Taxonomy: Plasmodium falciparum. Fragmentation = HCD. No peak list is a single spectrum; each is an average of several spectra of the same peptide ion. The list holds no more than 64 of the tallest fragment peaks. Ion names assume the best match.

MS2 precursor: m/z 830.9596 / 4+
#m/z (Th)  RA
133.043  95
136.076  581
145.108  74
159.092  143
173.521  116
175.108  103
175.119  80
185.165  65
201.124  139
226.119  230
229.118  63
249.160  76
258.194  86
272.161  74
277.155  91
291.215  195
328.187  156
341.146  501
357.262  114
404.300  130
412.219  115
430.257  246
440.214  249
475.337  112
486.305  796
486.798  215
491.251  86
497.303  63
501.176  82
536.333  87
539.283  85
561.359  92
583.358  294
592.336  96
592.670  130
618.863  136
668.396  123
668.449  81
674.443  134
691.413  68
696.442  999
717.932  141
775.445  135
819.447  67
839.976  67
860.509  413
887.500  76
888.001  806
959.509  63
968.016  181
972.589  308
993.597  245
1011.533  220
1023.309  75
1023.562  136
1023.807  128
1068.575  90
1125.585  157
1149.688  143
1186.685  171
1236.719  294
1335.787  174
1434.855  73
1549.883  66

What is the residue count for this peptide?
Its length is 27 residues.

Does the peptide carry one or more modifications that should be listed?
Yes, the peptide bears an iTRAQ 4-plex tag on the N-terminus, carbamidomethylation on C12 and an iTRAQ 4-plex tag on K26.

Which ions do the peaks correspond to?
immonium C(cam) 133.043
immonium Y 136.076
whole tag 145.108
y1 175.119
internal IS 201.124
internal PQ 226.119
internal VE 229.118
internal IY-CO 249.160
b1 258.194
internal IY 277.155
internal LVD 328.187
internal PQD 341.146
b2 357.262
internal PQDV 440.214
b3 486.305
internal YLVD 491.251
y7²⁺ 497.303
internal C(cam)PQD 501.176
internal PQDVV 539.283
y3 561.359
b4 583.358
y15³⁺ 592.336
y15³⁺ M+1 592.670
y10²⁺ 618.863
y11²⁺ 668.396
a5 668.449
y4 674.443
b5 696.442
y12²⁺ 717.932
y13²⁺ 775.445
y15²⁺ 888.001
y16-NH3²⁺ 959.509
y16²⁺ 968.016
b7 972.589
y7 993.597
y17²⁺ 1011.533
y19²⁺ 1125.585
y9 1149.688
b9 1186.685
y10 1236.719
y11 1335.787
y12 1434.855
y13 1549.883

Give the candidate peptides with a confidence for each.
(itraq4)-LVEPIYLVDISC(cam)PQDVVSGVYGVLNK(itraq4)R
ID confidence: confident, 99%
Close rivals: none found

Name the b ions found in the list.
b1, b2, b3, b4, b5, b7 and b9.